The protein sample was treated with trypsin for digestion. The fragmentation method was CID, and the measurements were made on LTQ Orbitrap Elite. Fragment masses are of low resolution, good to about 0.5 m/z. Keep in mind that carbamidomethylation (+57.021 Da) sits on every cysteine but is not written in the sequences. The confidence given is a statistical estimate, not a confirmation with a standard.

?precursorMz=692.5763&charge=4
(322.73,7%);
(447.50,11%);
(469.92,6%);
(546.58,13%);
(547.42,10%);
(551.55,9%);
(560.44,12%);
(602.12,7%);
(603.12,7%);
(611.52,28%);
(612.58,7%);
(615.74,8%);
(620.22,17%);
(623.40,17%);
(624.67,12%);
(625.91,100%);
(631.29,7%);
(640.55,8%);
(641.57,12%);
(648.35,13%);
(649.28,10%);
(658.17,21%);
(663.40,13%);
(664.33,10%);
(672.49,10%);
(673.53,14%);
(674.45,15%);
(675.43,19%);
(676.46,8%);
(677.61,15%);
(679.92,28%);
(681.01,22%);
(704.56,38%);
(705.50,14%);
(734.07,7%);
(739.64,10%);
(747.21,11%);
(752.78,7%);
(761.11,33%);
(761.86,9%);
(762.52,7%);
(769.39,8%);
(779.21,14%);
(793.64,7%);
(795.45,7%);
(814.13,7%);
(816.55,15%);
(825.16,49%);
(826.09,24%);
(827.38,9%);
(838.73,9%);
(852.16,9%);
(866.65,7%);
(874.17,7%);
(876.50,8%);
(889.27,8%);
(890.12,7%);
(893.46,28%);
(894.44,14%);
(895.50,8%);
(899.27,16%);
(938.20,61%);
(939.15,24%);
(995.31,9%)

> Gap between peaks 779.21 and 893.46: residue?
gap=114.25; residue=asparagine (N); residue mass=114.04

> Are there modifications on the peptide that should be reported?
Modifications to report: none.

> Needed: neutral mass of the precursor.
Multiplying (m/z − 1.00728) by 4 gives a neutral mass of 2766.276 Da.

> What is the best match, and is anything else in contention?
YKGLGEMNPEQLWETTMDPESRR (near certain, 99%)

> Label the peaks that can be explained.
{"322.73": "y5²⁺", "447.50": "b8²⁺", "560.44": "b10²⁺", "611.52": "y10²⁺", "624.67": "b11²⁺", "625.91": "y15³⁺", "631.29": "b6-NH3", "648.35": "b6", "704.56": "y11²⁺", "761.11": "y12²⁺", "779.21": "b7", "825.16": "y13²⁺", "838.73": "b14²⁺", "876.50": "b8-NH3", "893.46": "b8", "894.44": "b8+i", "938.20": "y15²⁺", "995.31": "y16²⁺"}

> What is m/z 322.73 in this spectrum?
The signal at m/z 322.73 corresponds to y5²⁺, namely the last 5 residues (PESRR), charge 2+.

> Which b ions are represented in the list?
b6, b7, b8, b10, b11 and b14.

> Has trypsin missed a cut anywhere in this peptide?
2 skipped, after K2 and R22.